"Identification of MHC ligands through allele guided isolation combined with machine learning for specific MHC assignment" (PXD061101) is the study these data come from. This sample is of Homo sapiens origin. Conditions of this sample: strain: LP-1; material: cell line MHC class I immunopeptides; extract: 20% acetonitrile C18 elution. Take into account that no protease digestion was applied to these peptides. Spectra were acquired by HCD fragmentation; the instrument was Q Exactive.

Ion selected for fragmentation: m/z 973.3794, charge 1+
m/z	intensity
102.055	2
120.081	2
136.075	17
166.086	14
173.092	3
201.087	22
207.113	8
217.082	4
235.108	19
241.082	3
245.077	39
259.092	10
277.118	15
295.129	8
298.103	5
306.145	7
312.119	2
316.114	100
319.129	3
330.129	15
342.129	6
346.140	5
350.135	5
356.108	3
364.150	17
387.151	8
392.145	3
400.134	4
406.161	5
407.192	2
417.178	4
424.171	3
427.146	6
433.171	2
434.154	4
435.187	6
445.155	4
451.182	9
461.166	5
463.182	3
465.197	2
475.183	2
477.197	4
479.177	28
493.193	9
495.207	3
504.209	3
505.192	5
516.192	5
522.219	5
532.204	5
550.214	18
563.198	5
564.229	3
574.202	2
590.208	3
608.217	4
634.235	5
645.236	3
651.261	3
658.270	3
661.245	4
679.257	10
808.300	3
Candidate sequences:
- DEAYAEEF | secure, 99%
Modified residues: none; Elemental formula: C43H56N8O18; Calculated mass: 972.3713 Da; Mass error: +0.9 ppm; Bond coverage: 6 of 7; Protein match: Calreticulin (CALR, P27797); Measured neutral mass: 972.372 Da; Residues whose order the peaks leave open: D1-E2
Marked peaks:
166.09,y1
295.13,y2
424.17,y3
495.21,y4
658.27,y5
245.08,b2
316.11,b3
479.18,b4
550.21,b5
679.26,b6
808.30,b7
277.12,y2-H2O
406.16,y3-H2O
477.20,y4-H2O
461.17,b4-H2O
532.20,b5-H2O
661.25,b6-H2O
217.08,a2
451.18,a4
522.22,a5
651.26,a6
173.09,internal EA-CO
201.09,internal EA
207.11,internal AY-CO
235.11,internal AY
241.08,internal EE-H2O
259.09,internal EE
306.15,internal AYA
312.12,internal AEE-H2O
330.13,internal AEE
346.14,internal EAY-H2O
364.15,internal EAY
435.19,internal EAYA
493.19,internal YAEE
102.06,imm(E)
120.08,imm(F)
136.08,imm(Y)